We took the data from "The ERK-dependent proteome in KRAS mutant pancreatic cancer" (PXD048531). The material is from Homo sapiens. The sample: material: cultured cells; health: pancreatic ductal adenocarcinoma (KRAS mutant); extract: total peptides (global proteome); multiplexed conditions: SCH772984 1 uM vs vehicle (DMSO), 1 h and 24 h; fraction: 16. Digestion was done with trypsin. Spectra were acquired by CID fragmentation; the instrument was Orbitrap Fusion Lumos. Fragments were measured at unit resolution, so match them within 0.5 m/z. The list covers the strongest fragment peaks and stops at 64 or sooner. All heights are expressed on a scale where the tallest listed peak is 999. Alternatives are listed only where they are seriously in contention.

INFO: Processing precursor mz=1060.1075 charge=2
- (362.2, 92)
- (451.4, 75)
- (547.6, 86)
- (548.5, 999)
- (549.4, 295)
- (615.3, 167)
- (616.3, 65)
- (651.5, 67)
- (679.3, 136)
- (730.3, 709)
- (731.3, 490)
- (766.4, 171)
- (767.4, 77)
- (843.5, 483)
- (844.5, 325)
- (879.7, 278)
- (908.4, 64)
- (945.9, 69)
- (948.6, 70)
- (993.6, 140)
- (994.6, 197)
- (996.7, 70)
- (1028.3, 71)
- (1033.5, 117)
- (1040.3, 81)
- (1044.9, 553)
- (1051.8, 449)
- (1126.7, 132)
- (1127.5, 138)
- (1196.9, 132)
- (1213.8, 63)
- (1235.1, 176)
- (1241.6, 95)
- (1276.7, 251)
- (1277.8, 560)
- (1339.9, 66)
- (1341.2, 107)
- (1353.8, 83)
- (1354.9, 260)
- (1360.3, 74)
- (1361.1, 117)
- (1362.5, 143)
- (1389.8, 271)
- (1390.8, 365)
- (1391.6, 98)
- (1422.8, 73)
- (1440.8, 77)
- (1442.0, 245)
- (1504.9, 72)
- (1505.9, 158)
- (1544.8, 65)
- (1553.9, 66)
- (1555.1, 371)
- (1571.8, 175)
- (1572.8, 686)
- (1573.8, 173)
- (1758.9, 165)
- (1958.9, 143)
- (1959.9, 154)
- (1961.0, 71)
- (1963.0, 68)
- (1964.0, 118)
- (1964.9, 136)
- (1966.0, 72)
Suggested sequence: [+304.2071]-GPGVDLPSVNLSMPK[+304.2071], 0.99
Modifications: a TMTpro tag on the N-terminus and a TMTpro tag on K15
Error: +0.0 ppm
Intensity explained: 41%
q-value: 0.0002
Taxon: Homo sapiens
Stretches of unproven order: P2-V4, P7-V9, N10-L11
Peak identities:
- (362.2, 92) b1
- (451.4, 75) y1
- (547.6, 86) unknown
- (548.5, 999) y2
- (549.4, 295) y2 iso1
- (615.3, 167) b4
- (616.3, 65) b4 iso1
- (651.5, 67) unknown
- (679.3, 136) y3
- (730.3, 709) b5
- (731.3, 490) unknown
- (766.4, 171) y4
- (767.4, 77) y4 iso1
- (843.5, 483) b6
- (844.5, 325) b6 iso1
- (879.7, 278) y14++
- (908.4, 64) unknown
- (945.9, 69) unknown
- (948.6, 70) unknown
- (993.6, 140) y6
- (994.6, 197) unknown
- (996.7, 70) unknown
- (1028.3, 71) unknown
- (1033.5, 117) unknown
- (1040.3, 81) unknown
- (1044.9, 553) unknown
- (1051.8, 449) unknown
- (1126.7, 132) b9
- (1127.5, 138) unknown
- (1196.9, 132) unknown
- (1213.8, 63) unknown
- (1235.1, 176) unknown
- (1241.6, 95) unknown
- (1276.7, 251) y9
- (1277.8, 560) unknown
- (1339.9, 66) unknown
- (1341.2, 107) unknown
- (1353.8, 83) b11
- (1354.9, 260) unknown
- (1360.3, 74) unknown
- (1361.1, 117) unknown
- (1362.5, 143) unknown
- (1389.8, 271) y10
- (1390.8, 365) unknown
- (1391.6, 98) unknown
- (1422.8, 73) b12-H2O
- (1440.8, 77) b12
- (1442.0, 245) unknown
- (1504.9, 72) y11
- (1505.9, 158) unknown
- (1544.8, 65) unknown
- (1553.9, 66) b13-H2O
- (1555.1, 371) unknown
- (1571.8, 175) b13
- (1572.8, 686) unknown
- (1573.8, 173) unknown
- (1758.9, 165) unknown
- (1958.9, 143) unknown
- (1959.9, 154) unknown
- (1961.0, 71) unknown
- (1963.0, 68) unknown
- (1964.0, 118) unknown
- (1964.9, 136) unknown
- (1966.0, 72) unknown